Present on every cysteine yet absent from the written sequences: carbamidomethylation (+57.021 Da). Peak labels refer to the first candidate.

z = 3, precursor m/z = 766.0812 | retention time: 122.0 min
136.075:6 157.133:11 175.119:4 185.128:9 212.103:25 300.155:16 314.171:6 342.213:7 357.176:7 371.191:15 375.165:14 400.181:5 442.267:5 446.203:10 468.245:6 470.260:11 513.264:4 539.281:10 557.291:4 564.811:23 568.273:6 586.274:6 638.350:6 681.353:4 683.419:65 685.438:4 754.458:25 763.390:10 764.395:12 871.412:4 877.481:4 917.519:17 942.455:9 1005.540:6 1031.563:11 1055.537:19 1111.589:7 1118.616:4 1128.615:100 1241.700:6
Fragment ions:
y1+ 175.12
y6+ 683.42
y6++ 342.21
y7+ 754.46
y8+ 917.52
y9+ 1031.56
y10+ 1128.62
y10++ 564.81
y11+ 1241.70
b2+ 185.13
b3+ 300.16
b4+ 371.19
b5+ 470.26
b6+ 557.29
b10+ 942.46
b11+ 1055.54
y10-NH3+ 1111.59
b6-H2O+ 539.28
b7-H2O+ 638.35
a2+ 157.13
a5+ 442.27
PN internal 212.10
PNY internal 375.17
GDNL internal 400.18
PNYA internal 446.20
Imm-Y 136.08
Likeliest peptide: ALDAVSVGDNLLPNYAPLNALR 99%
Elemental formula: C102H166N28O32
Share of listed intensity explained: 84%
Cleavages seen: 13 of 21
Neutral mass: 2295.222 Da
Order not shown by the fragments: A1-L2, V7-N10, P17-L21

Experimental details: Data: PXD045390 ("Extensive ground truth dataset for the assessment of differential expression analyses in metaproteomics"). Peptides were produced with trypsin as the protease. The instrument in this experiment was Orbitrap Exploris 480; ions were fragmented by HCD.